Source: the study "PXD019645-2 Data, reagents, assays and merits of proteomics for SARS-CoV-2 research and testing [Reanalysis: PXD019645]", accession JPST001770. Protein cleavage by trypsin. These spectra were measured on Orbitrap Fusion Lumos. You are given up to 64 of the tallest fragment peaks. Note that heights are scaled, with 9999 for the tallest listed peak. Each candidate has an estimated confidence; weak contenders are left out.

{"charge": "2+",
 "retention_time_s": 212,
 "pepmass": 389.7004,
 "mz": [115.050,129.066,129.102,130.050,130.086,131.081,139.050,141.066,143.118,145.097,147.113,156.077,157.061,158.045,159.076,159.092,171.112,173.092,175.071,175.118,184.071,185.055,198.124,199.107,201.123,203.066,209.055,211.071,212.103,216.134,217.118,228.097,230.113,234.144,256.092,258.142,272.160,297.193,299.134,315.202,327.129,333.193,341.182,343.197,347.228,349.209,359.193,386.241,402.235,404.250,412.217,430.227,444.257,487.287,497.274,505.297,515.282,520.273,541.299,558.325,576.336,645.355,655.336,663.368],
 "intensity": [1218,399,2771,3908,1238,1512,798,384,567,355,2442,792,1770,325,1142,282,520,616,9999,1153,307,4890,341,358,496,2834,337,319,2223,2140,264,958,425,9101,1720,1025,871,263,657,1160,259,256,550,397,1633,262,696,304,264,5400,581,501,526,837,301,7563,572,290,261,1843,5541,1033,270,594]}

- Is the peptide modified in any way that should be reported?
  Modifications to report: none.

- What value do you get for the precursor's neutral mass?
  It comes to 777.386 Da, via (m/z − 1.00728) × 2.

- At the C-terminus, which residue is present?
  Lysine [K].

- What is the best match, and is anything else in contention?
  DSATGLSK
Confidence in the match: 0.99

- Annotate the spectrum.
  y1 147.11
y2 234.14
y3 347.23
y4 404.25
y5 505.30
y6 576.34
y7 663.37
b2 203.07
y1-18 129.10
y1-17 130.09
y2-18 216.13
y2-17 217.12
y4-18 386.24
y5-18 487.29
y6-18 558.33
y7-18 645.36
b2-18 185.06
b3-18 256.09
a2 175.07
int(SA-28) 131.08
int(SA-18) 141.07
int(GL-28) 143.12
int(AT-28) 145.10
int(SA) 159.08
int(GL) 171.11
int(AT) 173.09
int(LS) 201.12
int(ATG-18) 212.10
int(ATG) 230.11
int(GLS) 258.14
int(TGL) 272.16
int(ATGL) 343.20
int(TGLS) 359.19

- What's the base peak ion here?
  At m/z 175.071: a2, corresponding to the first 2 residues (DS), charge 1+, minus CO.

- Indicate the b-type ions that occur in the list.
  b2.

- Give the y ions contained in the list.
  y1, y2, y3, y4, y5, y6 and y7.

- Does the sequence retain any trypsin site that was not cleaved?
  Zero.